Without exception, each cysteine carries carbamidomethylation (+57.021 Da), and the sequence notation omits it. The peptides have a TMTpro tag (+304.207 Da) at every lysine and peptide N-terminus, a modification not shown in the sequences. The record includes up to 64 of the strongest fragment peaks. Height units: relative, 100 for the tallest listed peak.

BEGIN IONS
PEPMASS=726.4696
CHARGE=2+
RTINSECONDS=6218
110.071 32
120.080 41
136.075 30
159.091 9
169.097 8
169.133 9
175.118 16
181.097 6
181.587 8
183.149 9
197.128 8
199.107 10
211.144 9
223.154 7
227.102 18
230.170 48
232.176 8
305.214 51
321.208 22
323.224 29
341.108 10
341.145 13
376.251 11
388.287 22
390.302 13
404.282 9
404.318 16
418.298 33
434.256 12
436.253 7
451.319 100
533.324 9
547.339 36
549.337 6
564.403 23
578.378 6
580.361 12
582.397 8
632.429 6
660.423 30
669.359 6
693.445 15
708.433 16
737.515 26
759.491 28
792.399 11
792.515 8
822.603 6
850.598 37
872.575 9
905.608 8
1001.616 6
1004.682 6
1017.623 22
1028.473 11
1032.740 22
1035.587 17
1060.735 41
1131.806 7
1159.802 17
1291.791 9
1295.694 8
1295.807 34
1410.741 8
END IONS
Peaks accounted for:
| m/z | ion |
|---|---|
| 451.319 | y1 |
| 580.361 | y2 |
| 693.445 | y3 |
| 792.515 | y4 |
| 418.298 | b1 |
| 547.339 | b2 |
| 660.423 | b3 |
| 759.491 | b4 |
| 872.575 | b5 |
| 1001.616 | b6 |
| 390.302 | a1 |
| 632.429 | a3 |
| 305.214 | intact tag |
Match: LELVLEK (weak, 50%); or LELVIEK (weak, 50%)
The I/L forms fit the peaks equally well.
Measured neutral mass: 1450.925 Da

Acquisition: Organism of origin: Mus musculus. Recorded for this sample: material: chondrocytes; extract: total protein (unenriched); fraction: 12. The proteins had been digested by trypsin. Analysis was carried out on Orbitrap Fusion Lumos.